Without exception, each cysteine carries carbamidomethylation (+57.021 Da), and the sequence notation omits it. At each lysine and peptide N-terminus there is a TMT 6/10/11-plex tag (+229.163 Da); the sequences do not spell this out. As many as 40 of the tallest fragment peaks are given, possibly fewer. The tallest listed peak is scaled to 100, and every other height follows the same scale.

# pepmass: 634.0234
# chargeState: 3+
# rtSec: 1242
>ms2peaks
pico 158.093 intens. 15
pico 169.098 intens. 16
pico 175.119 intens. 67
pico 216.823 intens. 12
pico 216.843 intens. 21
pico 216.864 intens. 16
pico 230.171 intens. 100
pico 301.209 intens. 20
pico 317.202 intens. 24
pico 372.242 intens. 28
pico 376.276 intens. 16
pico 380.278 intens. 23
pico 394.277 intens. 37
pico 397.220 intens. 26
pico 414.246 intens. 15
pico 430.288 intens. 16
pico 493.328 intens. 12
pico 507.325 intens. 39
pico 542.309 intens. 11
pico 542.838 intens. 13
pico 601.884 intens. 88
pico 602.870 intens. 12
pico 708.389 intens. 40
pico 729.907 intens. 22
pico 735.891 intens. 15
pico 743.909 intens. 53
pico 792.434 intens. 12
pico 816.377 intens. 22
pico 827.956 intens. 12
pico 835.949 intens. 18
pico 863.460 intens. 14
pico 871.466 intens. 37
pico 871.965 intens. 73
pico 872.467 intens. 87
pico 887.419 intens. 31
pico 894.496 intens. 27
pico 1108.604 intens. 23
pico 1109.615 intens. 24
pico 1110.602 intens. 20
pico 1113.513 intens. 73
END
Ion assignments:
175.119 → y1
414.246 → y4
542.309 → y6
816.377 → y9
887.419 → y10
1113.513 → y12
735.891 → y13++
317.202 → b1
430.288 → b2
394.277 → b3++
507.325 → b5++
542.838 → b6++
708.389 → b10++
743.909 → b11++
792.434 → b12++
827.956 → b13++
158.093 → y1-NH3
397.220 → y4-NH3
169.098 → int(AP)
230.171 → whole tag
Sequence: SLKPEAGGCGAPAAR
Chance of being right: 0.99
Other contenders: none
Mods: only the fixed ones
Elemental formula: C75[13C]8H140N22[15N]2O24S
Calculated monoisotopic mass: 1899.0402 Da
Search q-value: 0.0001
Protein match: TBC1 domain family member 4 (Tbc1d4, D3ZGN0)
Protein positions: 66-80
Measured neutral mass: 1899.048 Da
Residues the ladder does not order: P4-E5, G7-C9

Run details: The sample material stems from Rattus norvegicus. Proteolysis was carried out with trypsin. Mass spectrometer: Q Exactive HF. Fragmentation method: HCD.